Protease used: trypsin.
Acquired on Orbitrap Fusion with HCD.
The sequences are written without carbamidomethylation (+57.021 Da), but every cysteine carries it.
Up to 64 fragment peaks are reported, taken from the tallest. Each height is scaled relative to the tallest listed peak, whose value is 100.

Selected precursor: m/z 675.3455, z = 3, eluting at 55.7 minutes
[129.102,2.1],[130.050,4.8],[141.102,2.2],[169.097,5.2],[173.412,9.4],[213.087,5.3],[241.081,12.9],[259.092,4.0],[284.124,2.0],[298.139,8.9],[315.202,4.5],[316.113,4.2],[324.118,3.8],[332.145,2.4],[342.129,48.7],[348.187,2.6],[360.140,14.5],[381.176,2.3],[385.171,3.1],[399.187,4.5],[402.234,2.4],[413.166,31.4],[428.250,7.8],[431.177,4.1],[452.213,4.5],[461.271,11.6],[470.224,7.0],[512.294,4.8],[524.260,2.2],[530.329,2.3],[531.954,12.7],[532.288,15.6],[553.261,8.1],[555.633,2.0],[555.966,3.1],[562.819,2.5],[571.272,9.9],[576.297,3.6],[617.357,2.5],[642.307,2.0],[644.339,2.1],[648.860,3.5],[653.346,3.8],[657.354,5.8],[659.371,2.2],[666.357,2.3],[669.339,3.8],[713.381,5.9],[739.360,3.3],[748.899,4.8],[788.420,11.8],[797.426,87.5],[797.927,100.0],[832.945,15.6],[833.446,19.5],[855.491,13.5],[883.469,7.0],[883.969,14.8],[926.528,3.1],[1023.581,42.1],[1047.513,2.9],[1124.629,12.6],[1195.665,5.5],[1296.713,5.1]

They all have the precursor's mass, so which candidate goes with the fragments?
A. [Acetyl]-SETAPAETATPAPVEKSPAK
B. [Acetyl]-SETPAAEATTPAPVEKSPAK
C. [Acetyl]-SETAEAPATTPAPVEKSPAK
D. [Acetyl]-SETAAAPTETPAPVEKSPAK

Select A ([Acetyl]-SETAPAETATPAPVEKSPAK). Tally of matched b and y ions: 23 for A, 20 for B, 20 for C and 18 for D.

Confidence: 99%
Annotation: 129.102 y(1)-H2O | 130.050 b(1) | 141.102 internal AP-CO | 169.097 internal AP | 241.081 b(2)-H2O | 259.092 b(2) | 298.139 internal PAE | 315.202 y(3) | 332.145 a(3) | 342.129 b(3)-H2O | 360.140 b(3) | 399.187 internal ETAP | 402.234 y(4) | 413.166 b(4)-H2O | 428.250 y(8) 2+ | 431.177 b(4) | 470.224 internal PAETA | 512.294 y(10) 2+ | 530.329 y(5) | 555.633 y(17) 3+ | 555.966 y(17) 3+ 13C | 562.819 y(11) 2+ | 571.272 internal PAETAT | 648.860 y(13) 2+ | 659.371 y(6) | 669.339 prec-H2O 3+ | 713.381 y(14) 2+ | 748.899 y(15) 2+ | 788.420 y(16)-H2O 2+ | 797.426 y(16) 2+ | 797.927 y(16) 2+ 13C | 832.945 y(17) 2+ | 833.446 y(17) 2+ 13C | 855.491 y(8) | 883.469 y(18) 2+ | 926.528 y(9) | 1023.581 y(10) | 1124.629 y(11) | 1195.665 y(12) | 1296.713 y(13)